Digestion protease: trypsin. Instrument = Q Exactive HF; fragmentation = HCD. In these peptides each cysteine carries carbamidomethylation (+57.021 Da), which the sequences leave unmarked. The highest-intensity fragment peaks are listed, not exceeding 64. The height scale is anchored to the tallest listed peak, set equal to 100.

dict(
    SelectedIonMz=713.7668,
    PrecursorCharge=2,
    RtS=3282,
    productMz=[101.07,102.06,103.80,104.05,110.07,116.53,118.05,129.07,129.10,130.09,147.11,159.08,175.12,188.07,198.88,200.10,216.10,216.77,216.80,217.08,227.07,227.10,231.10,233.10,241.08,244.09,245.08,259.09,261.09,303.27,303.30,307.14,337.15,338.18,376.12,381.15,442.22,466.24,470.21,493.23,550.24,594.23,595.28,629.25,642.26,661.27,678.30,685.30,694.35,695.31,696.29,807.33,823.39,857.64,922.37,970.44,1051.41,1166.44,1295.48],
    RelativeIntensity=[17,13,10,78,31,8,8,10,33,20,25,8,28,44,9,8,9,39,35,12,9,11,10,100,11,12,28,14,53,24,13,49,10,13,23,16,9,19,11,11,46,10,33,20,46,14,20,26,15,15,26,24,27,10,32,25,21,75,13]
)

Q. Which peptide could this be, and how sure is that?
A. {"MEDEDEQGWCK": "firm"}

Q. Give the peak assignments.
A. 147.11 = y(1); 307.14 = y(2); 493.23 = y(3); 550.24 = y(4); 678.30 = y(5); 807.33 = y(6); 922.37 = y(7); 1051.41 = y(8); 1166.44 = y(9); 1295.48 = y(10); 261.09 = b(2); 376.12 = b(3); 129.10 = y(1)-H2O; 130.09 = y(1)-NH3; 661.27 = y(5)-NH3; 233.10 = a(2); 217.08 = int. ED-CO; 227.07 = int. ED-H2O; 245.08 = int. ED; 101.07 = Q immonium; 102.06 = E immonium; 104.05 = M immonium
Likely co-fragmented peptide: EEAQM(ox)EVEQYR (2+), giving 175.12 = y(1); 259.09 = b(2); 338.18 = y(2); 466.24 = y(3); 595.28 = y(4); 694.35 = y(5); 823.39 = y(6)